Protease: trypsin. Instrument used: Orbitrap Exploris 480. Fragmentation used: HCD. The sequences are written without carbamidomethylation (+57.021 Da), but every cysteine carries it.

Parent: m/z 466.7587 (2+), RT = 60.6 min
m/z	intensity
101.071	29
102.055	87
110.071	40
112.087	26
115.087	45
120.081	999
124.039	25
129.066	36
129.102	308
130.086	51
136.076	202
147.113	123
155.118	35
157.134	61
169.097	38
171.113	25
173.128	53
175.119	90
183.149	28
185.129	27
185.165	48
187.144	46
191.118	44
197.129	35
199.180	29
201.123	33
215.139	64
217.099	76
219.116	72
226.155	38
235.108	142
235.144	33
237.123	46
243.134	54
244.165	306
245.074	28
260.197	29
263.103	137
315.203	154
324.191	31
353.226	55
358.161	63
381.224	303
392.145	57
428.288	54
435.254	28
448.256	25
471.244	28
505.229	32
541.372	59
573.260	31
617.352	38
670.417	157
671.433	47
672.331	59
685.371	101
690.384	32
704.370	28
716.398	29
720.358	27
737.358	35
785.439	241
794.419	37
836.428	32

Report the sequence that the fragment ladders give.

The precursor's neutral mass is 931.503 Da, given m/z 466.7587 and charge 2+.

Stepping through the y ions from the C-terminus, beginning from water plus a proton (19.018):
y1 147.113: +128.095 = K
y2 244.165: +97.052 = P
y3 315.203: +71.038 = A
y4 428.288: +113.085 = L/I
y5 541.372: +113.084 = L/I
y6 670.417: +129.045 = E
y7 785.439: +115.022 = D
Going from the last y ion to the whole peptide (MH+): 147.07 = F

With a proton (1.007) as the starting point, the b ladder from the N-terminus reads:
b2 263.103: +262.096 = a gap (could be D + F, or M + M, in either order)
b3 392.145: +129.042 = E
b4 505.229: +113.084 = L/I

Record: peptide FDELIAPK, matched; mass 931.501 Da, calculated. Caveat: nothing in these steps tells L from I.

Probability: 99%
Matched peaks: 120.081 (Imm-F); 129.102 (y1-H2O); 244.165 (y2); 785.439 (y7); 670.417 (y6); 315.203 (y3); 235.108 (a2); 263.103 (b2); 147.113 (y1); 102.055 (Imm-E); 215.139 (int EL-CO); 358.161 (int DEL); 157.134 (int IA-CO); 541.372 (y5); 392.145 (b3); 428.288 (y4); 243.134 (int EL); 130.086 (y1-NH3); 226.155 (y2-H2O); 169.097 (int AP); 505.229 (b4); 471.244 (int DELI); 185.129 (int IA)